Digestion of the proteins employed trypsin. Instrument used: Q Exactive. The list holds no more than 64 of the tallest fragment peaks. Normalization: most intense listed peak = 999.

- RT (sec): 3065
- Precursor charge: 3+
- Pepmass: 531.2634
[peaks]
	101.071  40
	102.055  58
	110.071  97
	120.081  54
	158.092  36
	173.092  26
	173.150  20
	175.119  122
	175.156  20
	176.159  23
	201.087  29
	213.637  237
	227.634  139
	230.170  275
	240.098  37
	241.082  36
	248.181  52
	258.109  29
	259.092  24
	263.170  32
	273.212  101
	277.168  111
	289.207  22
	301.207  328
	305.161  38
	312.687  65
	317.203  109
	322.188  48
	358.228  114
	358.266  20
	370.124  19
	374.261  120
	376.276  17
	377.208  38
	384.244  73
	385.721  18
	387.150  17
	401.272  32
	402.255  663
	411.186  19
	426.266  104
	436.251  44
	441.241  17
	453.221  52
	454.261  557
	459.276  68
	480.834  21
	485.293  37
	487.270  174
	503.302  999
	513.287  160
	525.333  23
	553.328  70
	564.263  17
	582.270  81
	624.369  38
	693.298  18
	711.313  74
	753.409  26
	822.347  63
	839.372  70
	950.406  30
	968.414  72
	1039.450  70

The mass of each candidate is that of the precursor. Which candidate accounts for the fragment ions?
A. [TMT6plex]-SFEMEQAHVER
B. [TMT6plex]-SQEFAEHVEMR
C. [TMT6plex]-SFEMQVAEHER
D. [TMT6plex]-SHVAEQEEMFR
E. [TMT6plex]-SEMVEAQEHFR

D; [TMT6plex]-SHVAEQEEMFR.

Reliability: very high
Ions assigned: 175.119 is y1 | 322.188 is y2 | 582.270 is y4 | 711.313 is y5 | 839.372 is y6 | 968.414 is y7 | 1039.450 is y8 | 317.203 is b1 | 454.261 is b2 | 227.634 is b2^2 | 553.328 is b3 | 277.168 is b3^2 | 624.369 is b4 | 312.687 is b4^2 | 753.409 is b5 | 377.208 is b5^2 | 441.241 is b6^2 | 158.092 is y1-NH3 | 305.161 is y2-NH3 | 564.263 is y4-H2O | 693.298 is y5-H2O | 822.347 is y6-NH3 | 411.186 is y6-H2O^2 | 950.406 is y7-H2O | 436.251 is b2-H2O | 289.207 is a1 | 426.266 is a2 | 525.333 is a3 | 387.150 is int(EQE) | 101.071 is immonium Q | 102.055 is immonium E | 110.071 is immonium H | 120.081 is immonium F | 230.170 is cleaved tag